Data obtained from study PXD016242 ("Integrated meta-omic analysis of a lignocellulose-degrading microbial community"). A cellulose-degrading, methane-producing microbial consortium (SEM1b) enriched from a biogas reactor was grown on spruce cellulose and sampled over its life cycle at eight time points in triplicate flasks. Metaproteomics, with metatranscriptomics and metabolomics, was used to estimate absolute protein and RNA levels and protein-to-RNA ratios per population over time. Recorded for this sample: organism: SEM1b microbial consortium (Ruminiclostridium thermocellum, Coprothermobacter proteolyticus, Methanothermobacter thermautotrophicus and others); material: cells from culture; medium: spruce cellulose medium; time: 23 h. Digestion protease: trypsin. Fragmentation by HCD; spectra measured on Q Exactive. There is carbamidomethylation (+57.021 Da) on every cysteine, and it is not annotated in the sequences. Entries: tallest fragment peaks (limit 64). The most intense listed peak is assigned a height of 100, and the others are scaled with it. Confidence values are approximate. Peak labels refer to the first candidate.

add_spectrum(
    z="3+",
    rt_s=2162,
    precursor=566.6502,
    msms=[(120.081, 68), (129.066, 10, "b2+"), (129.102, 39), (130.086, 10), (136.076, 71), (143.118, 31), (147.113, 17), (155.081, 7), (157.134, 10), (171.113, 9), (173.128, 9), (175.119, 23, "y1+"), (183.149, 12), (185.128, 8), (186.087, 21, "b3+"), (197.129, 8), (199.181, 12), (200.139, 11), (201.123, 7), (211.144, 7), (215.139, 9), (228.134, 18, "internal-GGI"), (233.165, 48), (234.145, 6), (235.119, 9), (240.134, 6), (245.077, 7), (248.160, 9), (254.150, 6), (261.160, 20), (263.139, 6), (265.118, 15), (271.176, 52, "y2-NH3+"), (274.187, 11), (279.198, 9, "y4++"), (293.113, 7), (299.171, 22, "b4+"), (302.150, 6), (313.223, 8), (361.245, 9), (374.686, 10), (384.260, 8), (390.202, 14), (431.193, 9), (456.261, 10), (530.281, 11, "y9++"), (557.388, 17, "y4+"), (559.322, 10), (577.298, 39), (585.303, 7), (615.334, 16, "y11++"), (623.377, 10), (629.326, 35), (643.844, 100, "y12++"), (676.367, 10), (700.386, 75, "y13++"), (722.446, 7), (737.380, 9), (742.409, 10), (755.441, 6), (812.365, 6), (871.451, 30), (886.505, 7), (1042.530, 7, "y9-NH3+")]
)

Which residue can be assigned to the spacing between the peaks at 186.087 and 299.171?
Taking the difference yields 113.084, in agreement with leucine or isoleucine (L/I), residue mass 113.084.

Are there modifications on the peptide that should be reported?
Nope.

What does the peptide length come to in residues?
Length: 17 residues.

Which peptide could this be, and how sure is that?
AGGILGGISNGEDIRIR - firm